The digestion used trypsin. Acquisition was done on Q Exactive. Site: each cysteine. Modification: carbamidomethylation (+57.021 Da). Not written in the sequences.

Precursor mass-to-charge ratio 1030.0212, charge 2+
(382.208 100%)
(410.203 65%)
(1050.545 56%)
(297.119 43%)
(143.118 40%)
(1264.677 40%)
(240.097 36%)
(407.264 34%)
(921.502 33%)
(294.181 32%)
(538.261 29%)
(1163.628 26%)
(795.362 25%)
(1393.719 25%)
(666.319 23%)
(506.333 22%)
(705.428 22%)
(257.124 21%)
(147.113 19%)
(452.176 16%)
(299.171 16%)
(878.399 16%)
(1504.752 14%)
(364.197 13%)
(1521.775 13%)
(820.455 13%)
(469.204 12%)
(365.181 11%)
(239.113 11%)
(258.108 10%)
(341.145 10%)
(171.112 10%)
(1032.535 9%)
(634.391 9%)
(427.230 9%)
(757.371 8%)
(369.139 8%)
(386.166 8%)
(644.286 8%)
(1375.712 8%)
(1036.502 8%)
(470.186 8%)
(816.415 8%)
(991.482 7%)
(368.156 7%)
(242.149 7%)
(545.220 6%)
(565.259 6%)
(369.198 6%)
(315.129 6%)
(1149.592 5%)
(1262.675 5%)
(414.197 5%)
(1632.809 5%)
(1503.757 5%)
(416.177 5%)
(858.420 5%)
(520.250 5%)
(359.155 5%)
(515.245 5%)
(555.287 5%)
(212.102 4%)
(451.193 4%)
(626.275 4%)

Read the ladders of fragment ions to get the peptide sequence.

The neutral mass is 2058.028 Da for the 2+ precursor at m/z 1030.0212.

Series: y; read from: C-terminus; start: water plus a proton (19.018):
y1 147.113: +128.095 = K
y2 294.181: +147.068 = F
y3 407.264: +113.083 = L/I
y4 506.333: +99.069 = V
y5 634.391: +128.058 = Q
y6 705.428: +71.037 = A
y7 820.455: +115.027 = D
y8 921.502: +101.047 = T
y9 1050.545: +129.043 = E
y10 1163.628: +113.083 = L/I
y11 1264.677: +101.049 = T
y12 1393.719: +129.042 = E
y13 1521.775: +128.056 = Q
MH+ minus the last y ion: 537.26 = a gap of unknown composition

Here is the b series, read from the N-terminus and starting from a proton (1.007):
b ion 240.097: +239.090 = a gap of unknown composition
b ion 297.119: +57.022 = G
b ion 410.203: +113.084 = L/I
b ion 538.261: +128.058 = Q
b ion 666.319: +128.058 = Q
b ion 795.362: +129.043 = E

The steps fix (239.090 Da)GLQQETLETDAQVLFK, where a mass stands for residues that they leave open. L = Leu or Ile.

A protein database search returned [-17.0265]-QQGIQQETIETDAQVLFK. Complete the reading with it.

- [-17.0265]-QQ: calculated 239.091, observed 239.090
The peptide's calculated mass is 2058.027 Da.

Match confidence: 0.99
Peak labels: {"143.118": "internal GI-CO", "147.113": "y1", "171.112": "internal GI", "212.102": "a2", "240.097": "b2", "242.149": "internal IQ", "257.124": "internal QQ", "258.108": "internal QE", "294.181": "y2", "297.119": "b3", "299.171": "internal QGI", "315.129": "internal DAQ", "341.145": "internal QET-H2O", "359.155": "internal QET", "368.156": "internal QQE-H2O", "382.208": "a4", "386.166": "internal QQE", "407.264": "y3", "410.203": "b4", "414.197": "internal DAQV", "416.177": "internal TDAQ", "427.230": "internal QGIQ", "506.333": "y4", "520.250": "b5-H2O", "538.261": "b5", "634.391": "y5", "666.319": "b6", "705.428": "y6", "795.362": "b7", "816.415": "y14-H2O++", "820.455": "y7", "878.399": "b8-H2O", "921.502": "y8", "991.482": "b9-H2O", "1032.535": "y9-H2O", "1050.545": "y9", "1163.628": "y10", "1264.677": "y11", "1375.712": "y12-H2O", "1393.719": "y12", "1503.757": "y13-H2O", "1504.752": "y13-NH3", "1521.775": "y13", "1632.809": "y14-NH3"}